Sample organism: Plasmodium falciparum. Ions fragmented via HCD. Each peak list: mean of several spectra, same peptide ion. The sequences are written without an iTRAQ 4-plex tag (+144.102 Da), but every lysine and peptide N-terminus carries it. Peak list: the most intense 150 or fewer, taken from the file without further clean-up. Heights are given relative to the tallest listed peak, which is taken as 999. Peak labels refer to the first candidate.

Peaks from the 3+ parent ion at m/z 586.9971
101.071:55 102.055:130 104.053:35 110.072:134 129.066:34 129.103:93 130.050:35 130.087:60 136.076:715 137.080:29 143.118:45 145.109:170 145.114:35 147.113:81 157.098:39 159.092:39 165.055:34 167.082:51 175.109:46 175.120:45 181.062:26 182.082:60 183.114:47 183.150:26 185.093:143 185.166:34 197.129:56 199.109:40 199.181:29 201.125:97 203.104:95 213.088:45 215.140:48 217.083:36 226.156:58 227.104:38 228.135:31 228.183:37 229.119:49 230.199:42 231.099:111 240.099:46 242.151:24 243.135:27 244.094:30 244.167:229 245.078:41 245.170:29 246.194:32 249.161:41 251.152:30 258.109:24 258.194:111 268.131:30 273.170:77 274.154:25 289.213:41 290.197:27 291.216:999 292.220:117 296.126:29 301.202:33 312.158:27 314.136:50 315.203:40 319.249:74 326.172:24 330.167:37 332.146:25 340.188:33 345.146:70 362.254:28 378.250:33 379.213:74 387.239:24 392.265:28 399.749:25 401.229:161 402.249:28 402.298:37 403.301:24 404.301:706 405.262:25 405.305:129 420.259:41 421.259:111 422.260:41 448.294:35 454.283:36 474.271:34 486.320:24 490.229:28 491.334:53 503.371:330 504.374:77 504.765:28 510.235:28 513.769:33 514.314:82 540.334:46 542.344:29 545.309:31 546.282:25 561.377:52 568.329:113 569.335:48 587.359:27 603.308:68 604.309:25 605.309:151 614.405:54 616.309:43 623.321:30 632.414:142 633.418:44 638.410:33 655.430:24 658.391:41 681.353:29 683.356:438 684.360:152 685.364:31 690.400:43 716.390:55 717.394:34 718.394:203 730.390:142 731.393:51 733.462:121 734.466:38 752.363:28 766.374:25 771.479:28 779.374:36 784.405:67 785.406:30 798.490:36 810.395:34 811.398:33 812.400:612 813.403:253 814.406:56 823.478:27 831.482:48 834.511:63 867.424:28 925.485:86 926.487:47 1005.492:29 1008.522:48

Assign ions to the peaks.
291.216 (y1 +K), 404.301 (y2 +I), 503.371 (y3 +V), 632.414 (y4 +E), 733.462 (y5 +T), 834.511 (y6 +T), 258.194 (b1 +L), 421.259 (b2 +Y), 568.329 (b3 +F), 683.356 (b4 +D), 812.400 (b5 +E), 925.485 (b6 +I), 614.405 (y4-H2O), 1008.522 (b7-H2O), 230.199 (a1), 540.334 (a3), 784.405 (a5), 175.109 (internal-TT-CO), 185.093 (internal-TT-H2O), 197.129 (internal-IT-H2O), 201.125 (internal-EV-CO), 203.104 (internal-TT), 213.088 (internal-TE-H2O), 215.140 (internal-IT), 217.083 (internal-DE-CO), 229.119 (internal-EV), 231.099 (internal-TE), 243.135 (internal-EI), 245.078 (internal-DE), 312.158 (internal-TEV-H2O), 314.136 (internal-TTE-H2O), 330.167 (internal-TEV), 332.146 (internal-TTE), 102.055 (E immonium), 136.076 (Y immonium), 145.109 (tag ion), 137.080 (Y immonium 13C), 292.220 (y1 13C), 405.305 (y2 13C), 422.260 (b2 13C), 504.374 (y3 13C), 569.335 (b3 13C), 633.418 (y4 13C), 684.360 (b4 13C), 685.364 (b4 13C2), 734.466 (y5 13C), 785.406 (a5 13C), 813.403 (b5 13C), 814.406 (b5 13C2), 926.487 (b6 13C)

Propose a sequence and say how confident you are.
LYFDEITTEVIK [99%]

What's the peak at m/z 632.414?
m/z: 632.414 | Ion: y4 | Description: the last 4 residues (EVIK), charge 1+

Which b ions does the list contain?
b1, b2, b3, b4, b5 and b6.

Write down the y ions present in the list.
y1, y2, y3, y4, y5 and y6.